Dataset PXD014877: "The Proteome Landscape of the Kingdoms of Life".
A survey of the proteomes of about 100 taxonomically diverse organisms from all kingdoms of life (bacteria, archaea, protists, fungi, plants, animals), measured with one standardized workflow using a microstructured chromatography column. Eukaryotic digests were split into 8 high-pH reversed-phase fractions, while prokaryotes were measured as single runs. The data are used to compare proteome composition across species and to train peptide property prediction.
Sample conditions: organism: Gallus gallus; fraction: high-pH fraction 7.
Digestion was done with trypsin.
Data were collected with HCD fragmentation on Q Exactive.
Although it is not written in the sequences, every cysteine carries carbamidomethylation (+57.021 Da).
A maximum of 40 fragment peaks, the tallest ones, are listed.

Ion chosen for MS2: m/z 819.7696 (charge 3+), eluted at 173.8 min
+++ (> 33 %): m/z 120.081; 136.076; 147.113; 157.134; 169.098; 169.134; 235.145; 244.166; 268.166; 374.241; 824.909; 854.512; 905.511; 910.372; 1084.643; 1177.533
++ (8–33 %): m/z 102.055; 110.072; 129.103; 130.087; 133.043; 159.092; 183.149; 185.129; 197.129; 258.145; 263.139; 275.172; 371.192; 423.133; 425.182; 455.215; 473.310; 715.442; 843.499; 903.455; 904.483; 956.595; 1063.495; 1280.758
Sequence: APVPPPQSECNPVGALQELVVQK
Confidence in the match: fairly high
Theoretical neutral mass: 2456.2733 Da | Mass error: +5.5 ppm | Matched intensity: 56% | Cleavages seen: 12 of 22 | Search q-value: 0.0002 | Source protein: RISC-loading complex subunit TARBP2 (TARBP2, A0A8V1A0R4) | Location: 150-172 | Taxon: Gallus gallus | Neutral mass: 2456.287 Da | Residues whose order the peaks leave open: A1-P2, P4-E9, P12-V13, G14-L16, E18-L19
Ion assignments:
102.055	imm(E)
129.103	y1-H2O
130.087	y1-NH3
133.043	imm(C(cam))
147.113	y1
157.134	int(AL-CO)
169.098	b2
169.134	int(PV-CO)
185.129	int(AL)
197.129	int(PV)
258.145	y2-NH3
268.166	b3
275.172	y2
371.192	int(LQE)
374.241	y3
473.310	y4
715.442	y6
843.499	y7
903.455	b9
1063.495	b10
1084.643	y10
1177.533	b11
1280.758	y12